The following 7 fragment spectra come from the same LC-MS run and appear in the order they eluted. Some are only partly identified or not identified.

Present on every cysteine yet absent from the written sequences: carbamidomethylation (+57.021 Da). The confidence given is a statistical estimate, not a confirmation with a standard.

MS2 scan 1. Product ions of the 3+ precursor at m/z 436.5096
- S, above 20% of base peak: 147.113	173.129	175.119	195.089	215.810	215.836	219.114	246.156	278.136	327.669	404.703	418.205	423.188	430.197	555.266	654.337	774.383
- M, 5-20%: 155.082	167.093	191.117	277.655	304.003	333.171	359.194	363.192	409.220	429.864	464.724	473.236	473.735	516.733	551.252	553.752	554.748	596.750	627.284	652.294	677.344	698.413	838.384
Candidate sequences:
1. DCGHWTQM[+15.9949]EK: 0.90
Order not fixed by the main ion series: G3-H4, M8-E9
Interpreted peaks: {"y1 +K": 147.113, "y3 +M[+15.9949]E": 423.188, "y4 +Q": 551.252, "y5 +T": 652.294, "y6 +W": 838.384, "y8^2+ +GH": 516.733, "y9^2+ +C": 596.750, "y3-CH4SO": 359.194, "y6-CH4SO": 774.383}

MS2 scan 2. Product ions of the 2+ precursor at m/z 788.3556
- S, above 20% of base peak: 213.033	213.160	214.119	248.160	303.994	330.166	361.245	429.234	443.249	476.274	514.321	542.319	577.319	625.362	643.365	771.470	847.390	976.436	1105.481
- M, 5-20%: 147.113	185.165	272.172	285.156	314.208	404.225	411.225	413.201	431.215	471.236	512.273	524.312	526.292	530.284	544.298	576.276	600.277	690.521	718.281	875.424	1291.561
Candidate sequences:
1. AAAAWEEPSSGN[+0.9840]GTAR: 0.85
Order not fixed by the main ion series: P8-S10, G11-N12, G13-R16
Interpreted peaks: {"y4": 404.225, "y6 +GN[+0.9840]": 576.276, "y9 +PSS": 847.390, "y10 +E": 976.436, "y11 +E": 1105.481, "y12 +W": 1291.561, "b3 +AAA": 214.119, "b4 +A": 285.156, "b5 +W": 471.236, "b6 +E": 600.277}

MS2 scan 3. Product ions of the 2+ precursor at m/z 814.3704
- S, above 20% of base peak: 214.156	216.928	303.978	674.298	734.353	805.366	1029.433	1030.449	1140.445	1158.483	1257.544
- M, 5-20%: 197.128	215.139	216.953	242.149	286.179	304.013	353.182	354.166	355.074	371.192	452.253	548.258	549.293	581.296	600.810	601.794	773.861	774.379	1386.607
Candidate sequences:
1. QLEVEPEEPEGEN[+0.9840]K: 0.80
Interpreted peaks: {"y6": 674.298, "y9 +PEE": 1029.433, "y10 +E": 1158.483, "y11 +V": 1257.544, "b2 +QL": 242.149, "b3 +E": 371.192, "b3-H2O": 353.182, "b3-NH3": 354.166, "b4-H2O": 452.253, "b5-H2O": 581.296, "a2": 214.156, "precursor-H2O^2+": 805.366}

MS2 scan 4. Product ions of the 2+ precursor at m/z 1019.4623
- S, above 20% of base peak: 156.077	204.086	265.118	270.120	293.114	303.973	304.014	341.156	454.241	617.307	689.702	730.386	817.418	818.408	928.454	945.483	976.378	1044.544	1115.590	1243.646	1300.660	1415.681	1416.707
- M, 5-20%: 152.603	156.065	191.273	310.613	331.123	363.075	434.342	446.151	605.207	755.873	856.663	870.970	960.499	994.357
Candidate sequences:
1. YEGSGEDGGAAVQSLYIANH: 0.99
Order not fixed by the main ion series: Y1-E2, G3-E6, G9-A10
Interpreted peaks: {"y1 +H": 156.077, "y2 +N": 270.120, "y3 +A": 341.156, "y4 +I": 454.241, "y5 +Y": 617.307, "y6 +L": 730.386, "y7 +S": 817.418, "y8 +Q": 945.483, "y9 +V": 1044.544, "y10 +A": 1115.590, "y12 +GA": 1243.646, "y13 +G": 1300.660, "y14 +D": 1415.681, "b2 +YE": 293.114, "y8-NH3": 928.454, "b11-H2O": 976.378, "a2": 265.118, "internal EGSG": 331.123}

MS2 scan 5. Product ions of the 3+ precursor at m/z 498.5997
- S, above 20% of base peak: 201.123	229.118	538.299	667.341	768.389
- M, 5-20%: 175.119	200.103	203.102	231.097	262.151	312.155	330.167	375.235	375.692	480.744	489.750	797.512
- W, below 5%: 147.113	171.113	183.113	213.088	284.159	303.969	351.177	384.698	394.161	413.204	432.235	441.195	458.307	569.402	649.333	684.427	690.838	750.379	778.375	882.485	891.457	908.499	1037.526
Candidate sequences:
1. PTNWIEGTHAVLR: 0.30
Interpreted peaks: {"y1 +R": 175.119, "y4 +AVL": 458.307, "y8": 882.485, "a2": 171.113}

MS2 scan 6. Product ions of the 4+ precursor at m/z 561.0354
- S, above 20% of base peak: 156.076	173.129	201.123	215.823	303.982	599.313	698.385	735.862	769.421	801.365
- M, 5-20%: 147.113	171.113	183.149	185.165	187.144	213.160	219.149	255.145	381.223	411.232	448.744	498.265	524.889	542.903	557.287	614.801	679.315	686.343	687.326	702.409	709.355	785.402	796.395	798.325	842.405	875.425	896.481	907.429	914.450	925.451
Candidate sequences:
1. LGVDLDRWM[+15.9949]TIQSAEQPHK picked at isotope +1: 0.85
Order not fixed by the main ion series: L1-G2, V3-R7, W8-Q12, S13-E15, P17-H18
Interpreted peaks: {"y1 +K": 147.113, "y3 +PH": 381.223, "y4^2+ +Q": 255.145, "y7 +SAE": 796.395, "b2 +LG": 171.113, "b7": 769.421, "y8-NH3": 907.429}

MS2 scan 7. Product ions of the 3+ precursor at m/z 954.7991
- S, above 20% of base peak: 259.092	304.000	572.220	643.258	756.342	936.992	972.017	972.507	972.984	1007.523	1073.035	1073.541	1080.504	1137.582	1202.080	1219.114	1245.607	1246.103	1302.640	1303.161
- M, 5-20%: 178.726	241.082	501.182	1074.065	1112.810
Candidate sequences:
1. EELSEEMAALQQERDEGLLLAETEK picked at isotope +1: 0.90
Order not fixed by the main ion series: A9-K25
Interpreted peaks: {"y17^2+": 972.017, "y18^2+ +A": 1007.523, "y19^2+ +M": 1073.035, "y20^2+ +E": 1137.582, "y21^2+ +E": 1202.080, "y22^2+ +S": 1245.607, "b2 +EE": 259.092, "b2-H2O": 241.082, "y19^2+ M+1": 1073.541, "y22^2+ M+1": 1246.103}

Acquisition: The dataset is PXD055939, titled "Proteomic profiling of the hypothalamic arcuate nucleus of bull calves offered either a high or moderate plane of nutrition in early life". Source organism: Bos taurus. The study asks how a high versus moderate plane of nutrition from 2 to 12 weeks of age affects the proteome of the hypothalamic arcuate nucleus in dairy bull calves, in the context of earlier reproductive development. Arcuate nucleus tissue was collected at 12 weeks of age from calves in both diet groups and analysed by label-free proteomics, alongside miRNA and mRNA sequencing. Sample conditions: material: hypothalamic arcuate nucleus. Proteolysis was carried out with trypsin. Measured on Q Exactive HF (HCD).